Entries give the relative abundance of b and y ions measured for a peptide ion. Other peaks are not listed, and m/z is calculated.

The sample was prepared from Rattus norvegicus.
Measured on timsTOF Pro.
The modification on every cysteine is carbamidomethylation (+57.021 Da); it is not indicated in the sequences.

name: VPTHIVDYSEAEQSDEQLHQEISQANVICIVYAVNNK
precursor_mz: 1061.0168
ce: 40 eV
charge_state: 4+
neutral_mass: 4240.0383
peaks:
[261.156,78] = y(2)
[375.199,59] = y(3)
[474.267,22] = y(4)
[545.304,24] = y(5)
[597.321,84] = y(10)²⁺
[703.877,81] = y(12)²⁺
[708.367,100] = y(6)
[762.414,38] = b(7)
[778.865,22] = b(14)²⁺
[807.436,75] = y(7)
[920.520,50] = y(8)
[1080.551,66] = y(9)
[1193.635,55] = y(10)
[1212.589,34] = b(11)
[1318.609,57] = b(23)²⁺
[1382.638,91] = b(24)²⁺
[1661.270,44] = b(29)²⁺
END

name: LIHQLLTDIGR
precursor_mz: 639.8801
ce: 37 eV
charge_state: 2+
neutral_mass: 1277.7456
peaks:
[227.175,66] = b(2)
[492.293,12] = b(4)
[561.299,100] = y(5)
[674.383,87] = y(6)
[718.461,84] = b(6)
[787.467,57] = y(7)
[915.526,84] = y(8)
[934.536,78] = b(8)
END

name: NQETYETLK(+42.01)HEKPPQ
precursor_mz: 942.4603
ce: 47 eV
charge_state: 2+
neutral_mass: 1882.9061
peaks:
[243.109,39] = b(2)
[244.129,38] = y(2)
[341.182,100] = y(3)
[372.151,25] = b(3)
[469.277,5] = y(4)
[598.320,62] = y(5)
[636.262,26] = b(5)
[735.378,36] = y(6)
[765.305,30] = b(6)
[866.353,26] = b(7)
[905.484,32] = y(7)
[1018.568,31] = y(8)
[1119.616,11] = y(9)
[1149.542,31] = b(9)
[1286.601,24] = b(10)
[1543.739,13] = b(12)
END

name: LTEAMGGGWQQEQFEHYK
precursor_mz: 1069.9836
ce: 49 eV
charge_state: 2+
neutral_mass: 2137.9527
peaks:
[310.176,100] = y(2)
[415.219,36] = b(4)
[447.235,54] = y(3)
[576.278,46] = y(4)
[660.302,63] = b(7)
[851.405,81] = y(6)
[980.447,44] = y(7)
[1031.462,36] = b(10)
[1236.564,32] = y(9)
END